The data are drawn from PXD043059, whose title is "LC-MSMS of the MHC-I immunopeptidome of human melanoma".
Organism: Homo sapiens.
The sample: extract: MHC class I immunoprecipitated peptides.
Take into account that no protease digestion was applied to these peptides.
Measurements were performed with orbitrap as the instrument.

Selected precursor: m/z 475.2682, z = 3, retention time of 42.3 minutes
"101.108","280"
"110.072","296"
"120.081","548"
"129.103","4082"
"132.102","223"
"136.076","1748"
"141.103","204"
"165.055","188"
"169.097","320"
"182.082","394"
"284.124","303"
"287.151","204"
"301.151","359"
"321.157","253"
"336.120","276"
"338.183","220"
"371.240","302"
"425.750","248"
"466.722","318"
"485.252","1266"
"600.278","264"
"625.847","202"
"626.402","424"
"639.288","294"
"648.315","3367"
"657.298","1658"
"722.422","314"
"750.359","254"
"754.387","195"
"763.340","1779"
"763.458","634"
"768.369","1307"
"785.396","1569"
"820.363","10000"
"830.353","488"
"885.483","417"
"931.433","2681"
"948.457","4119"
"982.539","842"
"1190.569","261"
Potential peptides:
1. KLAEPYGKIKNY	0.90
Modified residues: none
Elemental formula: C67H106N16O18
Calculated monoisotopic mass: 1422.7871 Da
Error: -3.0 ppm
Matched intensity: 9%
Bonds covered: 4 of 11
From protein: Matrin-3 (MATR3, P43243)
Observed mass: 1422.783 Da
Residues whose order the peaks leave open: K1-E4, G7-N11
Fragment assignments: 101.108 (a(1)), 136.076 (immonium Y), 182.082 (y(1)), 722.422 (y(6)), 885.483 (y(7)), 982.539 (y(8))